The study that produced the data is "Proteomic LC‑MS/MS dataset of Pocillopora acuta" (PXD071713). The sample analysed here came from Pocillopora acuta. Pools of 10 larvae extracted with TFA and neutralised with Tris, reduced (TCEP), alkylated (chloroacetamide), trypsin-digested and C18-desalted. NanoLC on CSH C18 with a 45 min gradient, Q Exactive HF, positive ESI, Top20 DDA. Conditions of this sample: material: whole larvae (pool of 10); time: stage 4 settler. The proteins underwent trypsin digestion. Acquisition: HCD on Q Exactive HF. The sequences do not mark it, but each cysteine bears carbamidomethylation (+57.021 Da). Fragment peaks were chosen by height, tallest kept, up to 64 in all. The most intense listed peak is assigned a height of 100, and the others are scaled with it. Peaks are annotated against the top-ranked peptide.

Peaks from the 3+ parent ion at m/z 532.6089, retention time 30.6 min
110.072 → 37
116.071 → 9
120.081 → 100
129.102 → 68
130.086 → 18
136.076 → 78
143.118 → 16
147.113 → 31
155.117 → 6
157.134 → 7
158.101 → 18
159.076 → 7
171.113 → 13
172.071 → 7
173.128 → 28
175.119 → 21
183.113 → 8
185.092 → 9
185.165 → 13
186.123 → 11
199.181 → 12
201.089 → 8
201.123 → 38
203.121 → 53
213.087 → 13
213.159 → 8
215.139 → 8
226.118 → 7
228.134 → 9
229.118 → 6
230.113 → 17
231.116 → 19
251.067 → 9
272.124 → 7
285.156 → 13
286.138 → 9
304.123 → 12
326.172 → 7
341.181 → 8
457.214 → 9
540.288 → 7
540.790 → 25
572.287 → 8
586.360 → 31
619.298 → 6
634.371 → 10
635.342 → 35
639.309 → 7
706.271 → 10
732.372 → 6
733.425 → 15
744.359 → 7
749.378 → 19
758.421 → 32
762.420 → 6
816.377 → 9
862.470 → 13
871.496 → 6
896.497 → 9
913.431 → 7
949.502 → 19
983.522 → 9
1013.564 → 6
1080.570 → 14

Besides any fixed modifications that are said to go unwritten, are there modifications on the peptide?
None to report.

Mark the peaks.
y1 147.113, y5 586.360, y6 733.425, y7 896.497, y8 983.522, y9 1080.570, y9^2 540.790, b2 231.116, y1-H2O 129.102, y1-NH3 130.086, a2 203.121, internal-IGD 286.138, internal-PDK 341.181, imm. F 120.081, imm. Y 136.076

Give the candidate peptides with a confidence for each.
MVIGDPSYFPDKVK
Match probability: 99%

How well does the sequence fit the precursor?
The mass error is -1.0 ppm, as the calculated m/z is 532.6094.

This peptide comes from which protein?
Rab GDP dissociation inhibitor (pdam_00014019, A0A3M6V078, Pocillopora damicornis), residues 256 to 269 (not unique: other genes encoding it, 1).

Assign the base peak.
It is imm. F at m/z 120.081: the immonium ion of phenylalanine.